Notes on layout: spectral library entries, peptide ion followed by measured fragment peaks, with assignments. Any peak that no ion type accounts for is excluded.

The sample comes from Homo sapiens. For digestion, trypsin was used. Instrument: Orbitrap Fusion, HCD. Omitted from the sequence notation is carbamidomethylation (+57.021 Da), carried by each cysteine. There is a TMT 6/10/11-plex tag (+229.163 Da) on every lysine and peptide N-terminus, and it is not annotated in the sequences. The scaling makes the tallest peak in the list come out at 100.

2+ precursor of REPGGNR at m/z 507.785
```text
112.087 = 2 [imm. R-NH3]
157.108 = 2 [y1-H2O]
175.119 = 9 [y1]
230.170 = 2 [tag ion]
272.135 = 1 [y2-NH3]
386.271 = 6 [b1]
483.231 = 2 [y5-NH3]
487.320 = 2 [a2]
498.287 = 4 [b2-NH3]
498.780 = 16 [prec-H2O²⁺]
499.273 = 100 [prec-NH3²⁺]
500.257 = 17 [y5]
515.313 = 8 [b2]
611.290 = 1 [y6-H2O]
629.301 = 6 [y6]
652.362 = 1 [b4-NH3]
709.383 = 1 [b5-NH3]
726.409 = 1 [b5]
812.459 = 2 [a6]
823.432 = 2 [b6-NH3]
840.461 = 7 [b6]
```
Posterior probability: 98%

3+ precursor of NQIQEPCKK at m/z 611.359
```text
230.170 = 74 [tag ion]
344.213 = 15 [b1]
376.275 = 21 [y1]
472.272 = 25 [b2]
495.812 = 100 [y4²⁺]
560.334 = 14 [y5²⁺]
585.356 = 17 [b3]
605.353 = 22 [prec-H2O³⁺]
605.687 = 49 [prec-NH3³⁺]
624.361 = 13 [y6²⁺]
624.865 = 15 [y6²⁺+i]
680.908 = 14 [y7²⁺]
713.414 = 16 [b4]
728.900 = 11 [b8²⁺]
744.933 = 21 [y8²⁺]
842.455 = 47 [b5]
990.618 = 25 [y4]
1119.663 = 9 [y5]
```
Posterior probability: 99%

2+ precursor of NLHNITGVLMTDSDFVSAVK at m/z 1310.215
```text
110.071 = 4 [imm. H]
230.170 = 46 [tag ion]
252.109 = 5 [int(HN)]
316.217 = 6 [a1]
344.213 = 53 [b1]
365.193 = 6 [int(LHN)]
376.275 = 83 [y1]
429.302 = 22 [a2]
457.297 = 60 [b2]
475.344 = 37 [y2]
546.381 = 32 [y3]
566.361 = 23 [a3]
594.356 = 68 [b3]
633.414 = 67 [y4]
680.405 = 13 [a4]
691.375 = 4 [b4-NH3]
708.399 = 100 [b4]
732.481 = 18 [y5]
793.488 = 22 [a5]
821.484 = 65 [b5]
870.945 = 12 [b14²⁺]
879.551 = 49 [y6]
904.522 = 13 [b6-H2O]
922.531 = 34 [b6]
944.470 = 5 [b15²⁺]
961.545 = 6 [b7-H2O]
979.553 = 31 [b7]
1050.627 = 20 [a8]
1061.597 = 5 [b8-NH3]
1078.621 = 52 [b8]
1081.609 = 53 [y8]
1082.062 = 5 [y18²⁺]
1191.705 = 31 [b9]
1196.636 = 13 [y9]
1297.683 = 22 [y10]
1301.210 = 21 [prec-H2O²⁺]
1301.706 = 50 [prec-NH3²⁺]
1322.748 = 13 [b10]
1428.725 = 23 [y11]
1538.817 = 21 [b12]
1541.808 = 33 [y12]
1640.869 = 5 [y13]
1697.898 = 22 [y14]
1740.879 = 15 [b14]
1798.944 = 29 [y15]
1887.958 = 6 [b15]
1912.029 = 11 [y16]
1987.001 = 5 [b16]
```
Posterior probability: 99%